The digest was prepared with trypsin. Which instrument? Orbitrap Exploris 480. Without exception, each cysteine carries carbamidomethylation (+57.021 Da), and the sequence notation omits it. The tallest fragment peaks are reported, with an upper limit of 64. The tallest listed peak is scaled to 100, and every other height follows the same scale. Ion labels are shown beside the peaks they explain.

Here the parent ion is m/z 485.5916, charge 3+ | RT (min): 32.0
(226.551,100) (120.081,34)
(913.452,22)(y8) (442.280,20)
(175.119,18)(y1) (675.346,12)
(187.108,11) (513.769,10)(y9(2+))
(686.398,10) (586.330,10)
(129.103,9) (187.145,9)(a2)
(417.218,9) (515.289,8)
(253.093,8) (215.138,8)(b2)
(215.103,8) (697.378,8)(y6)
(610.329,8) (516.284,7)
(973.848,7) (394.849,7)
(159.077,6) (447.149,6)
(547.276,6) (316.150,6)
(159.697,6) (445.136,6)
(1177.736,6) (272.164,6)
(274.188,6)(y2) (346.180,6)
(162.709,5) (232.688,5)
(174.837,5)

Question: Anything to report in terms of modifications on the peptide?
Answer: No modifications to list.

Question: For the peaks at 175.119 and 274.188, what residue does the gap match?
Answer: The match is valine (V): gap 99.069, residue mass 99.068.

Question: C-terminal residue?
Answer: Arginine, i.e. R.

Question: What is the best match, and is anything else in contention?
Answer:
- LTDVLTDSHAQVR, almost certain